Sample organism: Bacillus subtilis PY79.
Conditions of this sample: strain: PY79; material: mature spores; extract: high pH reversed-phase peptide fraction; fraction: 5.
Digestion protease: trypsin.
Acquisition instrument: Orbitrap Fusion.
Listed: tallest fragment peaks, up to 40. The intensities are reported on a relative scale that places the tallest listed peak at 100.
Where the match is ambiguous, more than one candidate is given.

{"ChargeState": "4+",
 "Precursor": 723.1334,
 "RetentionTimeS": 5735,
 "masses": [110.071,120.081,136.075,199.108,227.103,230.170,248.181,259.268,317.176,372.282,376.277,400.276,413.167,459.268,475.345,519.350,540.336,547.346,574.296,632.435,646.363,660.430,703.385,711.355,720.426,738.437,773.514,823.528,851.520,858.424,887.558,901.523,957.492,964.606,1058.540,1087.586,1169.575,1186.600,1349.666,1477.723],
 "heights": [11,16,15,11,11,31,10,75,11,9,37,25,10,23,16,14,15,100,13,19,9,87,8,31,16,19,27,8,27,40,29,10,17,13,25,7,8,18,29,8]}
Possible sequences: {"(+229.16)-GLFIINPEGELQYQTVFHN(+0.98)NIGR": "98%"}
Modifications: a TMT 6/10/11-plex tag on the N-terminus and deamidation on N19; Formula: C129[13C]4H202N33[15N]O38; Calculated monoisotopic mass: 2888.5024 Da; Intensity explained: 69%; Protein match: Putative peroxiredoxin YkuU (ykuU, O34564); Residues: 129-151; Order not fixed by the main ion series: G1-L2, P7-L11, N20-R23
Matched peaks: {"459.27": "y4", "574.30": "y5", "711.36": "y6", "858.42": "y7", "957.49": "y8", "1058.54": "y9", "1186.60": "y10", "1349.67": "y11", "1477.72": "y12", "400.28": "b2", "547.35": "b3", "660.43": "b4", "773.51": "b5", "887.56": "b6", "1169.58": "y10-NH3", "372.28": "a2", "519.35": "a3", "632.44": "a4", "199.11": "int(PE-CO)", "227.10": "int(PE)", "413.17": "int(PEGE)", "110.07": "immonium H", "120.08": "immonium F", "136.08": "immonium Y", "230.17": "tag ion"}